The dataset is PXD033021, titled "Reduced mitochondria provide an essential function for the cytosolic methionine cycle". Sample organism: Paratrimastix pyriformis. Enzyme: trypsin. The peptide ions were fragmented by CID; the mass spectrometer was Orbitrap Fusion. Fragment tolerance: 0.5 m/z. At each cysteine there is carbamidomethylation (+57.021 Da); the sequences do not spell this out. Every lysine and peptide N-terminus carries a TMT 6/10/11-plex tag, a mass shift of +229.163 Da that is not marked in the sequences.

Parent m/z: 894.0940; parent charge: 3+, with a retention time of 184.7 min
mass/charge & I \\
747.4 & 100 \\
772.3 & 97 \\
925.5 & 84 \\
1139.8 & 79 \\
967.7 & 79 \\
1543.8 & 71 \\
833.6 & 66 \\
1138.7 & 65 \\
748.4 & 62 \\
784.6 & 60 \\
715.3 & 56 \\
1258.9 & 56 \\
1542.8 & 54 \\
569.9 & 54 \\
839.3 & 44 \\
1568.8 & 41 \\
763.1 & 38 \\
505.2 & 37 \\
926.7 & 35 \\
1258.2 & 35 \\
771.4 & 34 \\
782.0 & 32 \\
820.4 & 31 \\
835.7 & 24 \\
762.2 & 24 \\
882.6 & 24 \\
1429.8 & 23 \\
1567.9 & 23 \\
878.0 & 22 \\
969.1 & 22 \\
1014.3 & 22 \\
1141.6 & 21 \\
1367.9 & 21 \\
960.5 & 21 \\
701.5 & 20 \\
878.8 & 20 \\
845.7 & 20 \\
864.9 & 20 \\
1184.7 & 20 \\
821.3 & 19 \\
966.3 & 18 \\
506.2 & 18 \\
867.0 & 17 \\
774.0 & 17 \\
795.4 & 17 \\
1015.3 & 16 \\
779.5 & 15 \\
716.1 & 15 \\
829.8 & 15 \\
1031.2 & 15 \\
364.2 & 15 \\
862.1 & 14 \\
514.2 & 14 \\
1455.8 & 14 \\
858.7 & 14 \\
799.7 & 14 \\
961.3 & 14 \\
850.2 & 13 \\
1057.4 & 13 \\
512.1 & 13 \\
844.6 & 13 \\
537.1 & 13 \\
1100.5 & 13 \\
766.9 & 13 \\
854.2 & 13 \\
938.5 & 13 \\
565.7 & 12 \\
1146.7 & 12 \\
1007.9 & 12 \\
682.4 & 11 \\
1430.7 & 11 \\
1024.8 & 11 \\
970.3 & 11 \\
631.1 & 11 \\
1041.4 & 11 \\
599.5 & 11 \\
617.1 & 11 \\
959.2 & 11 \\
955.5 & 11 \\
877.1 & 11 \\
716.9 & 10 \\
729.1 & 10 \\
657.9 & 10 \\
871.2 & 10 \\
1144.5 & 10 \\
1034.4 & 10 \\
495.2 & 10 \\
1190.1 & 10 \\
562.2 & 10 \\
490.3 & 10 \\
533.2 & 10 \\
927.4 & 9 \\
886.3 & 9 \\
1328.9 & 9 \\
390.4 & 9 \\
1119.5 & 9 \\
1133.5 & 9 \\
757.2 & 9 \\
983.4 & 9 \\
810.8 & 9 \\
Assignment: VSCADYPYEDLPFFPLHSFF
Reliability: confident
PTMs: only the fixed ones
Mass error: +1.6 ppm
Share of listed intensity explained: 33%
Bonds covered: 8 of 19
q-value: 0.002
Protein's organism: Paratrimastix pyriformis
Order taken from the database: V1-Y6, P7-D10, P15-L16, H17-S18
Ion assignments: y4 at 537.1; y9^2 at 569.9; b10^2 at 715.3; y6 at 747.4; b11-H2O^2 at 763.1; b11^2 at 772.3; b12^2 at 820.4; y14^2 at 878.8; b6 at 925.5; b14^2 at 967.7; y8 at 1041.4; y9 at 1138.7; b18^2 at 1184.7; b19^2 at 1258.2; b10 at 1429.8; b10 13C at 1430.7; b11 at 1542.8